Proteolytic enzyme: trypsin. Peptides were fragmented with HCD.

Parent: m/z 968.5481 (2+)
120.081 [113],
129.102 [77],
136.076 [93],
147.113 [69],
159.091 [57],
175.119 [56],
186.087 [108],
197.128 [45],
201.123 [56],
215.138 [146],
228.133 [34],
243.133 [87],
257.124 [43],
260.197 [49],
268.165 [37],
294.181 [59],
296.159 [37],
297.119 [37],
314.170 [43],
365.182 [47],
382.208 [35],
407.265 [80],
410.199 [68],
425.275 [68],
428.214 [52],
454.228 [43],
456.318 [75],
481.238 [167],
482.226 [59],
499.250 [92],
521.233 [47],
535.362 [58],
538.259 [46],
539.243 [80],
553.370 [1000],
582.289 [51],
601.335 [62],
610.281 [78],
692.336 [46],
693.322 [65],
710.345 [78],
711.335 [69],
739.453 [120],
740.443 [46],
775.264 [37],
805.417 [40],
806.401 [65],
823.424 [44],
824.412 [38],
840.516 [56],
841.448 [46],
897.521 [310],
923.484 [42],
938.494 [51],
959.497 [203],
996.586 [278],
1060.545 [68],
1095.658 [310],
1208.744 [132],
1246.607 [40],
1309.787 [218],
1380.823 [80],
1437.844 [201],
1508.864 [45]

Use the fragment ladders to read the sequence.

The precursor appears at m/z 968.5481 with charge 2+; its neutral mass is 1935.082 Da.

y ions in order from the C-terminus, measured from water plus a proton (19.018):
y1 147.113: +128.095 = K
y2 260.197: +113.084 = L/I
y4 456.318: +196.121 = a gap consistent with P + V
y5 553.370: +97.052 = P
y6 739.453: +186.083 = W
y8 897.521: +158.068 = a gap consistent with A + S, or G + T
y9 996.586: +99.065 = V
y10 1095.658: +99.072 = V
y11 1208.744: +113.086 = L/I
y12 1309.787: +101.043 = T
y13 1380.823: +71.036 = A
y14 1437.844: +57.021 = G
Difference between MH+ and the last y ion: 498.24 = an unassigned stretch

Starting from a proton (1.007), the b series reads from the N-terminus:
b2 243.133: +242.126 = a gap consistent with E + L/I, or K + N
b3 314.170: +71.037 = A
b4 428.214: +114.044 = N
b5 499.250: +71.036 = A
b 841.448: +342.198 = a gap consistent with R + W

Together the steps give [gap 242.126]ANAGATLVV[gap 158.068]WP[gap 196.121]LK, with each open stretch written as its mass. Each L may be isoleucine.

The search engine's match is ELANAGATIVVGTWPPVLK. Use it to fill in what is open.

The gap of 242.126 is EL, calculated 242.127.
The gap of 158.068 is GT, calculated 158.069.
The gap of 196.121 is PV, calculated 196.121.
Total: 1935.083 Da calculated, 1935.082 Da from the precursor.

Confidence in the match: 99%
Peak assignments: 129.102 y1-H2O; 147.113 y1; 159.091 imm(W); 186.087 int(AN); 197.128 int(PV); 215.138 a2; 243.133 b2; 257.124 int(ANA); 260.197 y2; 294.181 int(PPV); 296.159 b3-H2O; 314.170 b3; 407.265 int(PPVL); 410.199 b4-H2O; 428.214 b4; 456.318 y4; 481.238 b5-H2O; 482.226 b5-NH3; 499.250 b5; 538.259 b6-H2O; 539.243 b6-NH3; 553.370 y5; 610.281 b7-NH3; 710.345 b8-H2O; 711.335 b8-NH3; 739.453 y6; 823.424 b9-H2O; 824.412 b9-NH3; 841.448 b9; 897.521 y8; 923.484 b10-NH3; 996.586 y9; 1095.658 y10; 1208.744 y11; 1309.787 y12; 1380.823 y13; 1437.844 y14